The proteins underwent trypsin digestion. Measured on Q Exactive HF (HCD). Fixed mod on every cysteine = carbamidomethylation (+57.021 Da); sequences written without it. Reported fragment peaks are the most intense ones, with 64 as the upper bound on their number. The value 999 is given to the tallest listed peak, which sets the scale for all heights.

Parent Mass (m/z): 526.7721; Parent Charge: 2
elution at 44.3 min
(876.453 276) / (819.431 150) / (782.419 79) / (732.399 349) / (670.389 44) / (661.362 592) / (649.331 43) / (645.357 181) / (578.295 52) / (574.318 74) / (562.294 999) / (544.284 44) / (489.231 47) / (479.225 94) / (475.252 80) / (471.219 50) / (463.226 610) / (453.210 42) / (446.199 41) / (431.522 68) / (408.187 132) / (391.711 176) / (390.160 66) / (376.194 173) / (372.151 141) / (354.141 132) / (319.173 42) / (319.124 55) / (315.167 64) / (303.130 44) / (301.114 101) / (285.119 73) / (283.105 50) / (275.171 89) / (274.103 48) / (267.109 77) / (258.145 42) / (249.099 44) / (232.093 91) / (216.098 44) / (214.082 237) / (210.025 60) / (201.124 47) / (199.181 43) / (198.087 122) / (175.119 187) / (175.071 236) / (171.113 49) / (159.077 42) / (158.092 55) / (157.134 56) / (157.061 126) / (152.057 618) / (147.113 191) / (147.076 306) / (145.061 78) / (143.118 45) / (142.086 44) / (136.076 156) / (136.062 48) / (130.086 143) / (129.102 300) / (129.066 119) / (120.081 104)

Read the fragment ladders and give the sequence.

The precursor's neutral mass is 1051.530 Da, given m/z 526.7721 and charge 2+.

y ions, from the C-terminus, starting at water plus a proton (19.018):
y1 147.113: +128.095 = K
y ion 275.171: +128.058 = a gap that could be Q, or A + G
y ion 475.252: +200.081 = a gap that could be A + E
y ion 574.318: +99.066 = V
y ion 645.357: +71.039 = A
y ion 782.419: +137.062 = H
Gap between the last y ion and the whole peptide (MH+): 270.12 = a gap, not read here

Take a proton (1.007) as the start and read the b series from the N-terminus:
b1 142.086: +141.079 = V with the terminal +42.01
b3 408.187: +266.101 = a gap that could be E + H
b4 479.225: +71.038 = A
b5 578.295: +99.070 = V
b6 649.331: +71.036 = A

Given the precursor mass, the b ion at 142.086 and the y ion at 782.419 break bonds that are 129.04 apart: E
Given the precursor mass, the b ion at 649.331 and the y ion at 275.171 break bonds that are 129.04 apart: E

Reading, N- to C-terminus: (ac)-VEHAVAE[128.058]K (unresolved stretches are given as masses).

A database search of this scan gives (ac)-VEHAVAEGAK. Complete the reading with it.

128.058 = GA (calculated 128.059)
Peptide mass: 1051.530 Da (calculated).

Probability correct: 0.85
Annotation:
129.102  y1-H2O+
130.086  y1-NH3+
142.086  b1+
147.113  y1+
201.124  y2-NH3+
258.145  y3-NH3+
275.171  y3+
391.711  y8++
408.187  b3+
475.252  y5+
479.225  b4+
574.318  y6+
578.295  b5+
645.357  y7+
649.331  b6+
782.419  y8+